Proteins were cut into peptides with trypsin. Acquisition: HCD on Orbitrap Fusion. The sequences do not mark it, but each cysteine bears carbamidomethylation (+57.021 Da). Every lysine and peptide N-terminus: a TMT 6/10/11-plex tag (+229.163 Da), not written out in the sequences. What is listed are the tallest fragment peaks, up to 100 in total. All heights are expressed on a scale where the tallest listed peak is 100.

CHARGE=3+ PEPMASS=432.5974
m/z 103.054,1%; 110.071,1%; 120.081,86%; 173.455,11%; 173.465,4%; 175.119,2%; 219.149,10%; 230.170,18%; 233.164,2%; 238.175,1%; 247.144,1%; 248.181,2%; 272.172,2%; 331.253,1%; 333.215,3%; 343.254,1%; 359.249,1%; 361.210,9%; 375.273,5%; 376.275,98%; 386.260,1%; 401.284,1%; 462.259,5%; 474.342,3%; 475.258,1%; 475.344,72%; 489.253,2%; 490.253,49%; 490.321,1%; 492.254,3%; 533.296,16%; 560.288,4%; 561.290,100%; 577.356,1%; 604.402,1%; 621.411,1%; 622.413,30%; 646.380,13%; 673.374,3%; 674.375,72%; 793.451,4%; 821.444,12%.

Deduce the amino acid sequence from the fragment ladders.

The neutral mass calculated from the precursor m/z 432.5974 and charge 3+ is 1294.770 Da.

y fragments, read from the C-terminus, starting with one water and one proton (19.018):
y1 376.275: +357.257 = K(+229.16)
y2 475.344: +99.069 = V
y3 622.413: +147.069 = F
MH+ - last y ion: 673.36 = residues left unassigned

Series: b; read from: N-terminus; start: a proton (1.007):
b1 361.210: +360.203 = M with the terminal +229.16
b2 490.253: +129.043 = E
b3 561.290: +71.037 = A
b4 674.375: +113.085 = L/I
b5 821.444: +147.069 = F
From the last b ion to the whole peptide (MH+, less water): 456.32 = perhaps K(+229.16) + V (order unknown)

The matched sequence, MEALFVK, has a theoretical mass of 1294.772 Da. The mass differences alone cannot distinguish L from I.

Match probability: 99%
Fragment ions: 376.275 y1, 475.344 y2, 238.175 y2^2, 622.413 y3, 361.210 b1, 490.253 b2, 561.290 b3, 674.375 b4, 821.444 b5, 359.249 y1-NH3, 604.402 y3-H2O, 333.215 a1, 462.259 a2, 533.296 a3, 646.380 a4, 793.451 a5, 219.149 internal FV-CO, 247.144 internal FV, 120.081 immonium F, 230.170 cleaved tag